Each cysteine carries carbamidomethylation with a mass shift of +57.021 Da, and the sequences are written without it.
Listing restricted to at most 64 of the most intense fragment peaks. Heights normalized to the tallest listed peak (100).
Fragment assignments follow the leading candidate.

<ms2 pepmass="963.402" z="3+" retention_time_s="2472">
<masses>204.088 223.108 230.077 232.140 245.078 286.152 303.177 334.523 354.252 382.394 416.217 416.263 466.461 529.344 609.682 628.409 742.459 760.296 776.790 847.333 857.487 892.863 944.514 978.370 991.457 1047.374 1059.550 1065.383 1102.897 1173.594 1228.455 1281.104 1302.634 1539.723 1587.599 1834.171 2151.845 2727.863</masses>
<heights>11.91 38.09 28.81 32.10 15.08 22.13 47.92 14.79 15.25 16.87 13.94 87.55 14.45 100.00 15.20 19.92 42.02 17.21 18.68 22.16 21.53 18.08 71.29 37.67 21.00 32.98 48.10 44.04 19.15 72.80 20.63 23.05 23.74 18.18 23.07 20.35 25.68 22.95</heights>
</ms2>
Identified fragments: 303.177 is y2 +QR, 416.263 is y3 +L, 529.344 is y4 +L, 628.409 is y5 +V, 742.459 is y6 +N, 857.487 is y7 +D, 944.514 is y8 +S, 1059.550 is y9 +D, 1173.594 is y10 +N, 1302.634 is y11 +E, 760.296 is b6, 847.333 is b7 +S, 978.370 is b8 +M, 1065.383 is b9 +S, 1228.455 is b10 +Y, 286.152 is y2-NH3, 1047.374 is b9-H2O, 230.077 is internal ND, 245.078 is internal DE
Top hit: YQTHDDSMSYNDEENDSDNVLLQR, probability 0.99
PTMs: none
Molecular formula: C117H174N34O50S
Calculated monoisotopic mass: 2887.1839 Da
Backbone bonds with an ion: 15 of 23
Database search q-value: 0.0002
Source protein: Mid2 domain-containing protein (RRG08_044793, A0AAE0ZUN5)
Residues: 301-324
Neutral mass: 2887.184 Da

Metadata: Sample organism: Elysia crispata. Sample conditions: material: mucus; time: adult. Protease for the digest: trypsin. Note that the data were acquired on Q Exactive with HCD fragmentation.